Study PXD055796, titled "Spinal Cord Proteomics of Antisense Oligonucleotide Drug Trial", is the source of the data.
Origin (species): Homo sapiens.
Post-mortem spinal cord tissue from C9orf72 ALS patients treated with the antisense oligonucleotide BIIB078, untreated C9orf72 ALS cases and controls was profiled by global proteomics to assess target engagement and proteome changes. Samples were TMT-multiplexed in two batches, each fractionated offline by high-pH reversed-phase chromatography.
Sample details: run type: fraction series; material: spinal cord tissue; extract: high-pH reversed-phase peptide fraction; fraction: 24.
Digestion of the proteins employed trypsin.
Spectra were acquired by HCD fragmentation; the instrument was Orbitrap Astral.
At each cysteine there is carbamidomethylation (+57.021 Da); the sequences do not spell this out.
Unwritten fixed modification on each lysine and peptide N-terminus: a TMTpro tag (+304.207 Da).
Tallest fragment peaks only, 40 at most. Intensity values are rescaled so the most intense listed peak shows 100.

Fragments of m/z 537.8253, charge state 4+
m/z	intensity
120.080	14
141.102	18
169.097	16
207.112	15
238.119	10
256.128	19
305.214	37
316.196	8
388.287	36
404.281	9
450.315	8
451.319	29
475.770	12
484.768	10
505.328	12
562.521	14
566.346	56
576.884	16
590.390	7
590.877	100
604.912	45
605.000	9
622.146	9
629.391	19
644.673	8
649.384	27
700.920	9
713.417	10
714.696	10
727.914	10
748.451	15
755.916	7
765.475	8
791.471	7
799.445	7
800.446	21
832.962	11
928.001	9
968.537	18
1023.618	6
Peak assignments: 451.319 y1; 566.346 y2; 713.417 y3; 800.446 y4; 968.537 y6; 484.768 y6(2+); 700.920 y7(2+); 404.281 b1; 505.328 b2; 649.384 b4; 748.451 b5; 590.877 b6(2+); 475.770 y6-18(2+); 141.102 int(PA-28); 169.097 int(PA); 238.119 int(PAS-18); 256.128 int(PAS); 120.080 imm F; 305.214 cleaved tag
What it could be:
* VTSGVKPASFDK (0.99)
PTMs: only the fixed ones
Chemical formula: C79[13C]21H165N17[15N]6O27
Precursor mass error: -2.4 ppm
Bonds covered: 9 of 11
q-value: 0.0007
Neutral mass: 2147.272 Da
Residues the ladder does not order: S3-G4, P7-A8